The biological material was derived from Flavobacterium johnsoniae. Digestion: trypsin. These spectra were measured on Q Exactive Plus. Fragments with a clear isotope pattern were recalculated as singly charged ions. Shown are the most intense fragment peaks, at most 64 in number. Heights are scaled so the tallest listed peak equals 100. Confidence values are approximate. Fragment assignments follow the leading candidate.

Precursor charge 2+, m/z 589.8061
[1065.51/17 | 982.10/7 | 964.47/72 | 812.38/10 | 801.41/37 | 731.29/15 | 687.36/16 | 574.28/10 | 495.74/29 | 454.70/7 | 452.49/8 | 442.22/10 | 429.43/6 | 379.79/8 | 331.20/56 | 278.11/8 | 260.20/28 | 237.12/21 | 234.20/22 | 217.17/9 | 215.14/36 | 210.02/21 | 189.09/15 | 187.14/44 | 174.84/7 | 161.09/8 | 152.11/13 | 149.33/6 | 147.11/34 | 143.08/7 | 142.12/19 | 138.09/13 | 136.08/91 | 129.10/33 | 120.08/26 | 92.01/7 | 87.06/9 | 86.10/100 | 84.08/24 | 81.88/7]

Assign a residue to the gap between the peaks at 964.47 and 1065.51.
A difference of 101.04 is observed; it matches threonine (T), residue mass 101.05.

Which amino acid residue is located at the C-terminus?
K, that is, lysine.

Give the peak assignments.
- 147.11: y1+ +K
- 331.20: y3+ +PS
- 574.28: y5+ +NE
- 687.36: y6+ +L
- 801.41: y7+ +N
- 964.47: y8+ +Y
- 1065.51: y9+ +T
- 215.14: b2+ +LT
- 129.10: y1-H2O+
- 442.22: y4-H2O+
- 187.14: a2+
- 278.11: int YN
- 84.08: immonium K-NH3
- 86.10: immonium L/I
- 87.06: immonium N
- 136.08: immonium Y

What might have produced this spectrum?
* LTYNLNEPSK, probability 0.99

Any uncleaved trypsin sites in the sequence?
No.

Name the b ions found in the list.
b2.

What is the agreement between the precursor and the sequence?
We calculate m/z 589.8062, so the error is -0.2 ppm.